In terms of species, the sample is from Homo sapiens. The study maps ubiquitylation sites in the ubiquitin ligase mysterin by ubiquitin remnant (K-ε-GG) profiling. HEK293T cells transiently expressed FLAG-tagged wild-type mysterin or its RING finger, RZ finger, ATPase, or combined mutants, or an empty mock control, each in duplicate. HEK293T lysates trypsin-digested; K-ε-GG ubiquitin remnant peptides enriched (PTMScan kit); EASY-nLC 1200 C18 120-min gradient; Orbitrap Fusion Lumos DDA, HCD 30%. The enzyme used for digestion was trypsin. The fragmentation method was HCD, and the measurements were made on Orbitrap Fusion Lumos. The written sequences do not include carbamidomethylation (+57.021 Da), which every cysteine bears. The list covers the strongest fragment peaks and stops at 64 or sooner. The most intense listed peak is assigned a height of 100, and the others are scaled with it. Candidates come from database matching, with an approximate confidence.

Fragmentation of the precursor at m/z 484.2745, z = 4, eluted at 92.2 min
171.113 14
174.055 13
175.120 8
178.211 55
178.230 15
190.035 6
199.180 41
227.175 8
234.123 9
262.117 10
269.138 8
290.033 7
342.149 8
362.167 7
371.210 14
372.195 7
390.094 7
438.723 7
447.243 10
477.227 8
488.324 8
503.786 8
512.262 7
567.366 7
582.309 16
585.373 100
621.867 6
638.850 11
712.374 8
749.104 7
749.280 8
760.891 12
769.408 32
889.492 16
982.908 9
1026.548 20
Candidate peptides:
1) GLLINFIHHNW(kyn)PSLLR	good
PTMs: oxidation to kynurenine on W11
Chemical formula: C91H140N26O21
Theoretical neutral mass: 1933.0686 Da
Error: +0.1 ppm
Intensity explained: 60%
Cleavages seen: 9 of 15
Protein match: DNA topoisomerase 2-alpha (TOP2A, P11388)
Location: 551-566
Taxon: Homo sapiens
Neutral mass: 1933.069 Da
Stretches of unproven order: G1-L2, N5-F6, N10-W11, S13-L15
Fragment annotation: y1 (175.120) | y4 (488.324) | y5 (585.373) | y7 (889.492) | y8 (1026.548) | y9 2+ (582.309) | y10 2+ (638.850) | y12 2+ (769.408) | b2 (171.113) | y5-H2O (567.366) | y12-NH3 2+ (760.891) | internal-LL-CO (199.180) | internal-LL (227.175) | internal-NF-CO (234.123) | internal-NF (262.117) | internal-NFIH (512.262)